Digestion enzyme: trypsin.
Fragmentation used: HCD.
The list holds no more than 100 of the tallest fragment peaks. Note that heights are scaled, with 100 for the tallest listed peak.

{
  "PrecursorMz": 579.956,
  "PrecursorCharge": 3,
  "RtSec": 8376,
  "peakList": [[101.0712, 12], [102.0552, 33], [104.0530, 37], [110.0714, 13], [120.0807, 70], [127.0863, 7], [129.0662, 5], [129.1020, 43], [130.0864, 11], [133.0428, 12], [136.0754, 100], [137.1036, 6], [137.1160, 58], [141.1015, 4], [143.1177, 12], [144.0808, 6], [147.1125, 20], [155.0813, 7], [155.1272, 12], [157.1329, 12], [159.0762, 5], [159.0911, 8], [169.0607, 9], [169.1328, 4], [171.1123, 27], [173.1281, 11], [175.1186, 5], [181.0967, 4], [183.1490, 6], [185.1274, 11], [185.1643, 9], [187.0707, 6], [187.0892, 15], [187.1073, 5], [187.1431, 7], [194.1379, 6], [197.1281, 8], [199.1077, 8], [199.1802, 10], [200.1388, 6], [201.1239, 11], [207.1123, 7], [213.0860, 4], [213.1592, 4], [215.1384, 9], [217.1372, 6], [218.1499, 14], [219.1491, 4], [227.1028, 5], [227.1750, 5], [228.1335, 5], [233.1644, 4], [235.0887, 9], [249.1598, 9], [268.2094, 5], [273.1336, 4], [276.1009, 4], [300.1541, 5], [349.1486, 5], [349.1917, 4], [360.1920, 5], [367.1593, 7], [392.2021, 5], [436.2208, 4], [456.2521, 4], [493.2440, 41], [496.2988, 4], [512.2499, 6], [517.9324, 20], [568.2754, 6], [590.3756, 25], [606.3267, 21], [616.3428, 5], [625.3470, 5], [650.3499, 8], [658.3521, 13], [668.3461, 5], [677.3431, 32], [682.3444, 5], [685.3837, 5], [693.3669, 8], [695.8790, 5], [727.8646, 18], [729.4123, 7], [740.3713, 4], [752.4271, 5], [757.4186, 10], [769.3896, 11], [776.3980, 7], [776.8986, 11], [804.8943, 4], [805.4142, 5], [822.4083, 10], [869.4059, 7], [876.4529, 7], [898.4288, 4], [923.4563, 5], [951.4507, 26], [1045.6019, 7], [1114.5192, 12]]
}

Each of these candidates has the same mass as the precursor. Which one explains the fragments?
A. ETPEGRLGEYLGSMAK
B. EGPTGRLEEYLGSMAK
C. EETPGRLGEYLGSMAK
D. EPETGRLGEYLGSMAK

Answer: B
Matching b and y ions: 10 for A, 13 for B, 11 for C and 11 for D.

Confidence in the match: 99%
Ion assignments:
147.1125  y1
218.1499  y2
349.1917  y3
436.2208  y4
493.2440  y5
606.3267  y6
769.3896  y7
898.4288  y8
677.3431  y12^2
727.8646  y13^2
776.3980  y14^2
517.9324  y14^3
804.8943  y15^2
187.0707  b2
129.1020  y1-H2O
130.0864  y1-NH3
200.1388  y2-H2O
201.1239  y2-NH3
668.3461  y12-H2O^2
169.0607  b2-H2O
367.1593  b4-H2O
693.3669  b7-H2O
822.4083  b8-H2O
951.4507  b9-H2O
1114.5192  b10-H2O
102.0552  a1
159.0762  a2
276.1009  int. GSM
456.2521  int. GRLE
104.0530  M immonium
136.0754  Y immonium
776.8986  y14^2 iso1